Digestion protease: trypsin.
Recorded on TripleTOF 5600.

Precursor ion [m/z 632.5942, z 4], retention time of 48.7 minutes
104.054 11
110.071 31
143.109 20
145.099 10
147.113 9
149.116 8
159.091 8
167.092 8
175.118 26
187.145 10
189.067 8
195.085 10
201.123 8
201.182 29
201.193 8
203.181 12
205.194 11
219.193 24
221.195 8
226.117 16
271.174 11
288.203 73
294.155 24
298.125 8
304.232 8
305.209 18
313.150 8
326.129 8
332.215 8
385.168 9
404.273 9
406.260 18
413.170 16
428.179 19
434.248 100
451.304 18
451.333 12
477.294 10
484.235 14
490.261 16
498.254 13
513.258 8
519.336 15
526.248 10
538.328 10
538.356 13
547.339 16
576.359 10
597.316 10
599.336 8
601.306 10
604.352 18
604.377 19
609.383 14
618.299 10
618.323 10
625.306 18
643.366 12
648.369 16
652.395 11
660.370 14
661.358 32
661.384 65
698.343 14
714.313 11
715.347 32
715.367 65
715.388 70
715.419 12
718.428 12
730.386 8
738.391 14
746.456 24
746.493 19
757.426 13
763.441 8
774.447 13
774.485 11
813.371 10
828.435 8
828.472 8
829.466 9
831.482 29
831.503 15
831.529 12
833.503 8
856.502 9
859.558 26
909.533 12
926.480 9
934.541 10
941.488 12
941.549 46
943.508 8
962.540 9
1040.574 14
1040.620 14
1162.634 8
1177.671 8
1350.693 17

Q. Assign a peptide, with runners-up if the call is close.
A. (itraq8)-ELGGLGMLSMGHVLIPQSDLR, 99%

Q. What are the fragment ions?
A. 104.054 immonium M, 110.071 immonium H, 175.118 y1, 271.174 y2-NH3, 288.203 y2, 294.155 internal GHV, 305.209 whole tag, 313.150 internal PQS, 326.129 internal MGH, 406.260 a1, 428.179 internal PQSD, 434.248 b1, 490.261 y4, 519.336 a2, 547.339 b2, 576.359 a3, 604.352 b3, 618.323 y5, 643.366 b4-H2O, 661.384 b4, 698.343 y6-NH3, 715.367 y6, 828.472 y7, 831.482 b6, 941.549 y8, 962.540 b7, 1040.620 y9, 1162.634 b9, 1177.671 y10, 1350.693 b11

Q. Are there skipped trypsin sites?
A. No missed sites.

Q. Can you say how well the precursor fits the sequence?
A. Error -5.1 ppm vs. calculated m/z 632.5974.

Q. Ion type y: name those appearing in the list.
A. y1, y2, y4, y5, y6, y7, y8, y9 and y10.

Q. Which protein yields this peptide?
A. MPN domain-containing protein (PRPF8, A0ABI8AJX8), residues 1356 to 1376.